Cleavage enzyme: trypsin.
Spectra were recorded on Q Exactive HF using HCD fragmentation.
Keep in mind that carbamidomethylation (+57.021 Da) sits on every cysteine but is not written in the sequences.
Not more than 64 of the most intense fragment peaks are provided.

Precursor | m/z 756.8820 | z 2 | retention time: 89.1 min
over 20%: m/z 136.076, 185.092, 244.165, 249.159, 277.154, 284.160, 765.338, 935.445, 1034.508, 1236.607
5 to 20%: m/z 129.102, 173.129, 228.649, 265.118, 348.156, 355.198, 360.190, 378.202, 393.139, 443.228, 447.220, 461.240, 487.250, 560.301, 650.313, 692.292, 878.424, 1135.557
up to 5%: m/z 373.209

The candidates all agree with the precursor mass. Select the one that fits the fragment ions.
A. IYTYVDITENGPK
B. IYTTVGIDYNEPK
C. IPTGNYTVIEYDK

Which one? B, IYTTVGIDYNEPK.

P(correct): 0.99
Assigned peaks: 129.102 -> y1-H2O, 136.076 -> imm Y, 244.165 -> y2, 249.159 -> a2, 265.118 -> internal YT, 277.154 -> b2, 355.198 -> y3-H2O, 360.190 -> b3-H2O, 373.209 -> y3, 378.202 -> b3, 393.139 -> internal DYN, 461.240 -> b4-H2O, 487.250 -> y4, 560.301 -> b5-H2O, 650.313 -> y5, 765.338 -> y6, 878.424 -> y7, 935.445 -> y8, 1034.508 -> y9, 1135.557 -> y10, 1236.607 -> y11